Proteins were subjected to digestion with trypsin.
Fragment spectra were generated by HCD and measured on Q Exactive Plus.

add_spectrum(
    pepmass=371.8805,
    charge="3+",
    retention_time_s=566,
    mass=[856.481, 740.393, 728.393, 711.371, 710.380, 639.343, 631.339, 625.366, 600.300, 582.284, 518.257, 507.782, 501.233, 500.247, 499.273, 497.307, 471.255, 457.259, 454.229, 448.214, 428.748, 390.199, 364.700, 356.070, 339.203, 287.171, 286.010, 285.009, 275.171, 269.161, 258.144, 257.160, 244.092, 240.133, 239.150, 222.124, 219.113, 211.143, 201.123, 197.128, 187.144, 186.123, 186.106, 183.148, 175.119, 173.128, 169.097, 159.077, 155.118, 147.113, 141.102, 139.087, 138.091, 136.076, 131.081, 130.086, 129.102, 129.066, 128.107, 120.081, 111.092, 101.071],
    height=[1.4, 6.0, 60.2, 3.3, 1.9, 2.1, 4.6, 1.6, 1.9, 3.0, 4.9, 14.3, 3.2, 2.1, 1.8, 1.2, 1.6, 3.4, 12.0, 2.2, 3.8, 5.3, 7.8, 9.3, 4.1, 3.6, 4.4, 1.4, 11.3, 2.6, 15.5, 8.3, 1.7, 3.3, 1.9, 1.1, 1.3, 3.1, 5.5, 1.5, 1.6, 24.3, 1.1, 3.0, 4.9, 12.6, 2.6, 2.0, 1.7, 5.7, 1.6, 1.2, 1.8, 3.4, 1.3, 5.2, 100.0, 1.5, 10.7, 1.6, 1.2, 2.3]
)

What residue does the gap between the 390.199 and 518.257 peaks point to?
Observed 128.058, residue mass 128.059, matched to glutamine (Q).

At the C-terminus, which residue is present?
Lysine (K)

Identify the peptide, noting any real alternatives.
* VTGKPLQDQK (99%)

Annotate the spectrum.
101.071 is imm Q | 129.102 is y1-H2O | 130.086 is y1-NH3 | 131.081 is internal TG-CO | 138.091 is y2++ | 147.113 is y1 | 159.077 is internal TG | 173.128 is a2 | 183.148 is internal PL-CO | 186.123 is internal GK | 201.123 is b2 | 211.143 is internal PL | 240.133 is b3-H2O | 244.092 is internal QD | 257.160 is y2-H2O | 258.144 is b3 | 269.161 is internal TGK-H2O | 275.171 is y2 | 287.171 is internal TGK | 339.203 is internal PLQ | 364.700 is y6++ | 390.199 is y3 | 428.748 is y7++ | 454.229 is internal PLQD | 457.259 is y8++ | 499.273 is y9-NH3++ | 500.247 is y4-H2O | 501.233 is y4-NH3 | 507.782 is y9++ | 518.257 is y4 | 582.284 is internal PLQDQ | 631.339 is y5 | 710.380 is y6-H2O | 711.371 is y6-NH3 | 728.393 is y6 | 856.481 is y7

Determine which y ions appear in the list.
y1, y2, y3, y4, y5, y6, y7, y8 and y9.

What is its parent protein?
Malic enzyme (Mp_7g17310, A0AAF6C0Q8), residues 235 to 244 (not unique: other genes encoding it, 1).